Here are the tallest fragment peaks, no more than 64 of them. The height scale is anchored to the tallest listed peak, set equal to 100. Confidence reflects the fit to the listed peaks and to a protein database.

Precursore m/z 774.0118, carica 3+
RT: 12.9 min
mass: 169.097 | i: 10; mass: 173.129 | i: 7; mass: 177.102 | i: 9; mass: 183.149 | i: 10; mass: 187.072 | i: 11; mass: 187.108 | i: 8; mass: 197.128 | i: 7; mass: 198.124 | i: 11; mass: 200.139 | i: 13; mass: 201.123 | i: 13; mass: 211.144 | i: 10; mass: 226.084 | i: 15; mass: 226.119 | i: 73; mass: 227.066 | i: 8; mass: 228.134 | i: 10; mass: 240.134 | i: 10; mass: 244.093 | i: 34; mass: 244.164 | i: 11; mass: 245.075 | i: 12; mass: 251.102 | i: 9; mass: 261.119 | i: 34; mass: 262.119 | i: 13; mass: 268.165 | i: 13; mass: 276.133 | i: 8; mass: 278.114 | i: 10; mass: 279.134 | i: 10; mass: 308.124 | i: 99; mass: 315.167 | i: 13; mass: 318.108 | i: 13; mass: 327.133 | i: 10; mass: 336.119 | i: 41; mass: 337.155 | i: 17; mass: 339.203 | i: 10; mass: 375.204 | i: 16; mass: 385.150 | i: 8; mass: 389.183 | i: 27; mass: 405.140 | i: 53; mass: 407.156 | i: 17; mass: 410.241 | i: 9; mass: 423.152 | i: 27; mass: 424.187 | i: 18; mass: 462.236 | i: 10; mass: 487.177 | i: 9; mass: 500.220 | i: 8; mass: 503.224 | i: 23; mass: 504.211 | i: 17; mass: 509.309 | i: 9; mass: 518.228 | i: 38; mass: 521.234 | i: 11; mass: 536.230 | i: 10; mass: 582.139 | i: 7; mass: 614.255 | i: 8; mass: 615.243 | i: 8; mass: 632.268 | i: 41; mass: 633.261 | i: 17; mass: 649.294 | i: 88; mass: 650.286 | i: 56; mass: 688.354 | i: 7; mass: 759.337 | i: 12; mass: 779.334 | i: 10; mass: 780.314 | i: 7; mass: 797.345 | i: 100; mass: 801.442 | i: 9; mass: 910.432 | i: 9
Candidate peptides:
- (+57.02)-DYSINFIADENGFQPQYNQ (confidence 0.75)
- something unlisted (confidence 0.25)
Peak identities: int. SI-CO (173.129); int. AD (187.072); int. QP-CO (198.124); int. IN-CO (200.139); int. SI (201.123); int. QP (226.119); int. DE-H2O (227.066); int. IN (228.134); y2-NH3 (244.093); int. DE (245.075); int. YS (251.102); y2 (261.119); int. NF (262.119); int. FQ (276.133); int. YN (278.114); a2 (308.124); int. SIN (315.167); b2-H2O (318.108); b2 (336.119); int. INF (375.204); int. PQY (389.183); b3-H2O (405.140); y3-NH3 (407.156); b3 (423.152); y3 (424.187); int. SINF (462.236); int. PQYN (503.224); b4-H2O (518.228); b4 (536.230); b5-H2O (632.268); y5 (649.294); b6-H2O (779.334); b6-NH3 (780.314); b6 (797.345); b7 (910.432)

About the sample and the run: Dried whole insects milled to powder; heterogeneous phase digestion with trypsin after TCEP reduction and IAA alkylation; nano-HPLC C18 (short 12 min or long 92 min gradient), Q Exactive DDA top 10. Experimental condition: material: dried whole insect powder. The digesting enzyme was trypsin. MS/MS acquired on Q Exactive HF.